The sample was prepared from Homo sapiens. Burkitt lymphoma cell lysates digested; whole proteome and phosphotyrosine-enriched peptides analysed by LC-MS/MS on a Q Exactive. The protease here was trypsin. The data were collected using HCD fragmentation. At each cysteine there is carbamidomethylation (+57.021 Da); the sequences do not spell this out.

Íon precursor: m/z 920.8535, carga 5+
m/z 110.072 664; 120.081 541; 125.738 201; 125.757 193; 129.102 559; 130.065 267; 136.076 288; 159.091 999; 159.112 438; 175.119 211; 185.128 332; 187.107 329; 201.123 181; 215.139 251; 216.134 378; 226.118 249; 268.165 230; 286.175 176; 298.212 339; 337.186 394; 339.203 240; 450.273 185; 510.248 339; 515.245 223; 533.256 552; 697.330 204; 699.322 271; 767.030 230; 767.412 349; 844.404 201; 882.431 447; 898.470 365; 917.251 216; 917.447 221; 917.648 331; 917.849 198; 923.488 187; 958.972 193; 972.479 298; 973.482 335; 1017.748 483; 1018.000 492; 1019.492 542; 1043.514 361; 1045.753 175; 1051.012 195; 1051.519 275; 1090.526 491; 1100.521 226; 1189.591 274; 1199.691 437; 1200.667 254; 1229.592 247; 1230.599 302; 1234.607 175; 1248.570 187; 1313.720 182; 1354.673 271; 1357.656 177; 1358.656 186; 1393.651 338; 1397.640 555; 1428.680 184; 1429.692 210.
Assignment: STSKEPVDFEQWIEKDLVHTEGQLQNEEIVAHDGSATYLR via the M+1 peak (0.90)
Mods: none
Theoretical neutral mass: 4598.2201 Da
Intensity explained: 39%
Backbone bonds with an ion: 10 of 39
Protein's organism: Homo sapiens
Precursor neutral mass: 4599.231 Da (M+1 peak)
Order not shown by the fragments: S1-E5, P6-D8, F9-Q11, W12-E21, G22-I29, G34-L39
Fragment matches:
  110.072 imm(H)
  120.081 imm(F)
  136.076 imm(Y)
  159.091 imm(W)
  175.119 y1
  510.248 y9 2+
  515.245 b5-H2O
  533.256 b5
  767.412 y7
  844.404 b8
  882.431 y8
  917.251 parent-NH3 5+
  917.447 parent-NH3 5+ isotope
  917.648 parent-NH3 5+ 2nd isotope
  917.849 parent-NH3 5+ 3rd isotope
  1019.492 y9
  1051.012 y19 2+
  1051.519 y19 2+ isotope
  1090.526 y10
  1189.591 y11
  1248.570 b11